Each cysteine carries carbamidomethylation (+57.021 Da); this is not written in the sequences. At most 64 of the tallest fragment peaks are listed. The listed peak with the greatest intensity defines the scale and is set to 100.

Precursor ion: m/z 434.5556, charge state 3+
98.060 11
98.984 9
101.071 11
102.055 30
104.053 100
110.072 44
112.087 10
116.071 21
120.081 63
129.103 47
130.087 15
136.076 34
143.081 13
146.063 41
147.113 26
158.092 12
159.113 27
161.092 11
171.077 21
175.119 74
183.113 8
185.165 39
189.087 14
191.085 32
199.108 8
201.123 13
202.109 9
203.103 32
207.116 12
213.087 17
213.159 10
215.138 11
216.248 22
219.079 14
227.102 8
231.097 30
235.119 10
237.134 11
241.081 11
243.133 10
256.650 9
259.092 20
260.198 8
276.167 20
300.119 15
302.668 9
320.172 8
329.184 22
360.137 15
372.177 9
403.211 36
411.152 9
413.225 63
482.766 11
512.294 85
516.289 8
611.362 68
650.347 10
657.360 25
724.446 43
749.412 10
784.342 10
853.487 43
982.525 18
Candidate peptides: {"MSTEELVVHTR": 0.99}
Monoisotopic mass: 1300.6445 Da; Precursor mass error: +0.3 ppm; Intensity explained: 63%; Bonds covered: 9 of 10; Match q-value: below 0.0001; Protein: 26s protease regulatory subunit 6a (EmuJ_001190500, A0A068XYP6); Position in protein: 23-33; Taxon: Echinococcus multilocularis; Precursor neutral mass: 1300.645 Da; Order not shown by the fragments: M1-S2
Interpreted peaks:
* 102.055 = immonium E
* 104.053 = immonium M
* 110.072 = immonium H
* 112.087 = immonium R-NH3
* 158.092 = y1-NH3
* 161.092 = internal ST-CO
* 171.077 = internal ST-H2O
* 175.119 = y1
* 185.165 = internal LV-CO
* 189.087 = internal ST
* 191.085 = a2
* 203.103 = internal TE-CO
* 207.116 = y3++
* 213.087 = internal TE-H2O
* 213.159 = internal LV
* 215.138 = internal EL-CO
* 219.079 = b2
* 231.097 = internal TE
* 237.134 = internal VH
* 241.081 = internal EE-H2O
* 243.133 = internal EL
* 256.650 = y4++
* 259.092 = internal EE
* 276.167 = y2
* 360.137 = internal TEE
* 372.177 = internal EEL
* 413.225 = y3
* 482.766 = y8-H2O++
* 512.294 = y4
* 611.362 = y5
* 724.446 = y6
* 853.487 = y7
* 982.525 = y8

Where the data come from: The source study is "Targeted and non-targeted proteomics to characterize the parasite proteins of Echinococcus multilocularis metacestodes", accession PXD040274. Taxon: Echinococcus multilocularis. Experimental condition: material: metacestode vesicle tissue; method: nanoLC C18, Q Exactive, data-dependent label-free. Protein cleavage by trypsin. The experiment used HCD for fragmentation.